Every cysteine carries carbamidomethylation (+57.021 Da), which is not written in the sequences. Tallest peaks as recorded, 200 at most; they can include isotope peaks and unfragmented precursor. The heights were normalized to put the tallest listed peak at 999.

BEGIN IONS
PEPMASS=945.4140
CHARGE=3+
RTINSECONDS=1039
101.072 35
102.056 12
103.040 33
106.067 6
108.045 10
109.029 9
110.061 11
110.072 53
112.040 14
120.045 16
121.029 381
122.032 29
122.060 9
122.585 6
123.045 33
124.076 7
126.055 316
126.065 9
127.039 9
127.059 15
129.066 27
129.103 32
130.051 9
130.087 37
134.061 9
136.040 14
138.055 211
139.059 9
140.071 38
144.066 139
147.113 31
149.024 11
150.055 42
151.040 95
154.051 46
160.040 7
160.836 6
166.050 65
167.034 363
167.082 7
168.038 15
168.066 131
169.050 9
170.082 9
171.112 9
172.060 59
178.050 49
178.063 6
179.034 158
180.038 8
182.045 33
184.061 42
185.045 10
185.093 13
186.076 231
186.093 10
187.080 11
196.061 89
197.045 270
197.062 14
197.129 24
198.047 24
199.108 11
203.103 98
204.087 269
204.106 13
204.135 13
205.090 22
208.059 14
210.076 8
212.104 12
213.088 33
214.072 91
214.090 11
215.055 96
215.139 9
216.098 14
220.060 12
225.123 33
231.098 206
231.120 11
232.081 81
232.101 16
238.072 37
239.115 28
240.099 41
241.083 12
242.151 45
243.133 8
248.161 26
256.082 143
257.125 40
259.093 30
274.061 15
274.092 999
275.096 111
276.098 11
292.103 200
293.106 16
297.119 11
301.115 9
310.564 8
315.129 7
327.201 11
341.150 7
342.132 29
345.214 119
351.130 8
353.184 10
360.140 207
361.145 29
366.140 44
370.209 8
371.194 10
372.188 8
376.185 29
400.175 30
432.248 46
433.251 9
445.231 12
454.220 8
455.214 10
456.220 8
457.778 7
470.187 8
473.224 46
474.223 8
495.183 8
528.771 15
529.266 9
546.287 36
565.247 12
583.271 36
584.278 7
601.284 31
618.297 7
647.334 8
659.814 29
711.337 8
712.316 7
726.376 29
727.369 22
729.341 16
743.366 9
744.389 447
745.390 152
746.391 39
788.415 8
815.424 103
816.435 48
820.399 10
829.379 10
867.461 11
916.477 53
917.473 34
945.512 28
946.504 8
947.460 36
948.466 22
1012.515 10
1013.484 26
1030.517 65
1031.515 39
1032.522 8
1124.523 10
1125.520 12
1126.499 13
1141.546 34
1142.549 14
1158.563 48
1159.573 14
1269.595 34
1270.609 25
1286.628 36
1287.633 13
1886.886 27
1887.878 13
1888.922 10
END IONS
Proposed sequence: none found

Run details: Cleaved with trypsin. The measurements used Q Exactive as the mass spectrometer and HCD for fragmentation.